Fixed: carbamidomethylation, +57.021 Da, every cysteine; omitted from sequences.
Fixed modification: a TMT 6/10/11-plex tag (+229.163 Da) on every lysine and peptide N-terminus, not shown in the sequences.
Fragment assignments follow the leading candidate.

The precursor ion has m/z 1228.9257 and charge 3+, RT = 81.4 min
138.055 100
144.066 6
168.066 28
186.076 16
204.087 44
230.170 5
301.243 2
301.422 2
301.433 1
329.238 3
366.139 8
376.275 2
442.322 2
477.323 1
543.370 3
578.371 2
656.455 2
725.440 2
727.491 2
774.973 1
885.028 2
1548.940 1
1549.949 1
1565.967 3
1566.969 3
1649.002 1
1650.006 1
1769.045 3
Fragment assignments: 138.06 ox HexNAc fragment, 204.09 ox HexNAc, 168.07 ox HexNAc-2H2O, 186.08 ox HexNAc-H2O, 366.14 ox HexHexNAc, 144.07 ox HexNAc fragment, 230.17 intact tag, 1566.97 Y0 isotope, 329.24 b1, 1565.97 Y0, 543.37 b3, 1769.05 Y1, 885.03 Y1++, 442.32 b2, 376.28 y1, 578.37 y3, 727.49 b5, 301.24 a1, 656.46 b4, 725.44 y4, 477.32 y2
Candidates:
1. VLTLANFTTK plus an N-glycan near 2118 Da; its composition is open, taking the precursor as the M+1 isotope peak: strong

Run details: The sample was prepared from Mus musculus. Sample details: run type: fraction series; material: hippocampus; time: 12 months of age; extract: RIPA-insoluble fraction (8 M urea, 2% SDS); tmt mix: wild type and N40K transgenic; fraction: 32. Proteins were digested with trypsin. Fragmentation: HCD; instrument: Q Exactive HF.